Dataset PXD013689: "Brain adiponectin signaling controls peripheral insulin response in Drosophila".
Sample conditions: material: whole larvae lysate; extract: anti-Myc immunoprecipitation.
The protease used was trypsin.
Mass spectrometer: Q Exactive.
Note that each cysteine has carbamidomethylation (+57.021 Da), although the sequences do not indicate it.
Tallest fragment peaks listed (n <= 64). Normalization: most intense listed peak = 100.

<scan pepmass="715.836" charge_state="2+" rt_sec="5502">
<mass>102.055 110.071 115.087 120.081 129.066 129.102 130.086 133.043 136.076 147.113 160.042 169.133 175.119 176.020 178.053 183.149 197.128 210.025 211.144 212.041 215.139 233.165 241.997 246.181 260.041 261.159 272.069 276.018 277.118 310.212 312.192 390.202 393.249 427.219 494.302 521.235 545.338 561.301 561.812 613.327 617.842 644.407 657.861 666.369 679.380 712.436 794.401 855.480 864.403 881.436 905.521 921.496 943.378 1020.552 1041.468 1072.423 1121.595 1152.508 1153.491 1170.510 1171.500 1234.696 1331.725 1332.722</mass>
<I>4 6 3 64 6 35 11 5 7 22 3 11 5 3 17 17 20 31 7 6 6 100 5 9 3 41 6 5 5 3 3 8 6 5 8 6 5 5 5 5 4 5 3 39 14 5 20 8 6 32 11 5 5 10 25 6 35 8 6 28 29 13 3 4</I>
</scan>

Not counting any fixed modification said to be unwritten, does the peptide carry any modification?
No reportable modification.

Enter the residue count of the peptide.
The peptide is 12 residues long.

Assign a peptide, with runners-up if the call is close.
{"FLECSNGETFVK": 0.99}

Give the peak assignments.
102.055 is immonium E; 120.081 is immonium F; 129.102 is y1-H2O+; 130.086 is y1-NH3+; 133.043 is immonium C(cam); 147.113 is y1+; 233.165 is a2+; 246.181 is y2+; 261.159 is b2+; 390.202 is b3+; 393.249 is y3+; 494.302 is y4+; 521.235 is y9++; 794.401 is y7+; 864.403 is y8-NH3+; 881.436 is y8+; 1041.468 is y9+; 1152.508 is y10-H2O+; 1153.491 is y10-NH3+; 1170.510 is y10+

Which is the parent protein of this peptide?
GRAAL2 protein (teq, Q9BI19), residues 625 to 636.